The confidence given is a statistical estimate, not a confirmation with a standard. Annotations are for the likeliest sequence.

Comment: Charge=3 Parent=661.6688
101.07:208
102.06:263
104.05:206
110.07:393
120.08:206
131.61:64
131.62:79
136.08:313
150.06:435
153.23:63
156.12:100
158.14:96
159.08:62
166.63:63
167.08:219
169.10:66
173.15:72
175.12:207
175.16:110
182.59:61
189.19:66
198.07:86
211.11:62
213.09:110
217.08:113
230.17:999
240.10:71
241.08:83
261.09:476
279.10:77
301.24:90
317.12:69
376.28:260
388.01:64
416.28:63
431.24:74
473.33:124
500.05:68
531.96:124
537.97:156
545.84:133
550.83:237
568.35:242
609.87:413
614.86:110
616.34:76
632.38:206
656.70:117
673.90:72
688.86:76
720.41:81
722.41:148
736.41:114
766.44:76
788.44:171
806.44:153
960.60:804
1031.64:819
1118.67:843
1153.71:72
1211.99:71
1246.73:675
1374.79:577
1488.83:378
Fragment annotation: immonium Q (101.07), immonium E (102.06), immonium M (104.05), y1 (150.06), int. AS (159.08), int. SE (217.08), whole tag (230.17), y2-H2O (261.09), y2 (279.10), b3²⁺ (416.28), b6-H2O²⁺ (550.83), b7-H2O²⁺ (614.86), b9-NH3²⁺ (736.41), b10²⁺ (788.44), b4 (960.60), b5 (1031.64), b6 (1118.67), b7 (1246.73), b8 (1374.79), b9 (1488.83)
Rank 1: [TMT6plex]-MK[TMT6plex]LEASQQNSEEM
Reliability: near certain
Modified residues: a TMT 6/10/11-plex tag on the N-terminus and a TMT 6/10/11-plex tag on K2
Precursor mass error: -0.4 ppm
From protein: B-cell CLL/lymphoma 7 protein family member A (BCL7A, Q4VC05)
Protein's organism: Homo sapiens
Precursor neutral mass: 1981.985 Da
Order not fixed by the main ion series: M1-L3

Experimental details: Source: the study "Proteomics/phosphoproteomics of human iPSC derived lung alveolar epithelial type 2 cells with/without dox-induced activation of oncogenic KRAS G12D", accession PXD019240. The analysed material came from Homo sapiens. The sample: strain: iPSC line with NKX2-1 GFP and SFTPC tdTomato reporters; material: iPSC-derived alveolar epithelial type 2 cells; genotype: doxycycline-inducible KRAS G12D in AAVS1; extract: whole proteome; tmt mix: doxycycline vs vehicle. Proteolysis was carried out with trypsin. Acquisition instrument: Q Exactive HF-X. Fragments with a clear isotope pattern were recalculated as singly charged ions.